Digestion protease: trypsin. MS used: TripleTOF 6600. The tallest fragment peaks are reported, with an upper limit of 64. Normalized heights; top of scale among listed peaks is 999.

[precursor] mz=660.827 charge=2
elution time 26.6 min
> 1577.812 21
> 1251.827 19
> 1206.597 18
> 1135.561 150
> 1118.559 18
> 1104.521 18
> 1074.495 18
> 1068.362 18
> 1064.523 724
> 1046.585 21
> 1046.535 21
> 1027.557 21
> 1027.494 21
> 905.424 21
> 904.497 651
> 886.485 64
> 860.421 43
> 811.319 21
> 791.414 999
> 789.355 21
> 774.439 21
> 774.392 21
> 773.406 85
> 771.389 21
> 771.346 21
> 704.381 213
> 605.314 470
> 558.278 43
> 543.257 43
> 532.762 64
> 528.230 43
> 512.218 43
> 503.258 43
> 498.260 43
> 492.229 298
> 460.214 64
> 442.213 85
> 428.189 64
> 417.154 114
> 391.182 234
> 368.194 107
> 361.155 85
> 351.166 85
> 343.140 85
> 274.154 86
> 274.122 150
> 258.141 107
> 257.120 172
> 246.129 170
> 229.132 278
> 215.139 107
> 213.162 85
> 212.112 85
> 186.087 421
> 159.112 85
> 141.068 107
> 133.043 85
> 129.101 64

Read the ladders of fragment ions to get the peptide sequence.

Since the precursor at m/z 660.827 has charge 2+, its neutral mass is 1319.639 Da.

The y ladder begins at 19.018 (water plus a proton) and is read from the C-terminus:
y? 391.182: +372.164 = tentatively W + W
y? 492.229: +101.047 = T
y? 605.314: +113.085 = L/I
y? 704.381: +99.067 = V
y? 791.414: +87.033 = S
y? 904.497: +113.083 = L/I
y? 1064.523: +160.026 = C(+57.02)
y? 1135.561: +71.038 = A
y? 1206.597: +71.036 = A
Interval from the last y ion to the full peptide (MH+): 114.05 = tentatively N, or G + G

b ions read from the N-terminal end; the starting point is a proton (1.007):
b? 186.087: +185.080 = possibly A + N, or G + Q (order not shown)
b? 257.120: +71.033 = A
b? 417.154: +160.034 = C(+57.02)

Reading, N- to C-terminus: [114.05]AAC[+57.0215]LSVLT[372.164] (unresolved stretches are given as masses). Read L as L or I.

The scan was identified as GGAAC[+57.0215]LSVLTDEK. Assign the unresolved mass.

Gap 114.05 -> GG (114.043)
Gap 372.164 -> DEK (372.164)
Total: 1319.639 Da calculated, 1319.639 Da from the precursor.

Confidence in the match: 99%
Peak identities: {"y7+": 791.414, "y9+": 1064.523, "y8+": 904.497, "y5+": 605.314, "b3+": 186.087, "y4+": 492.229, "y3+": 391.182, "y6+": 704.381, "b4+": 257.120, "int. C[+57.0215]L-CO": 246.129, "int. C[+57.0215]L": 274.122, "y10+": 1135.561, "b5+": 417.154, "int. LT": 215.139, "y2-H2O+": 258.141, "immonium C(cam)": 133.043, "int. C[+57.0215]LS-H2O": 343.140, "int. C[+57.0215]LS": 361.155, "y7-H2O+": 773.406, "y1-H2O+": 129.101, "y9++": 532.762, "y8-H2O+": 886.485, "y7-NH3+": 774.392, "b11-H2O+": 1027.494, "y11+": 1206.597}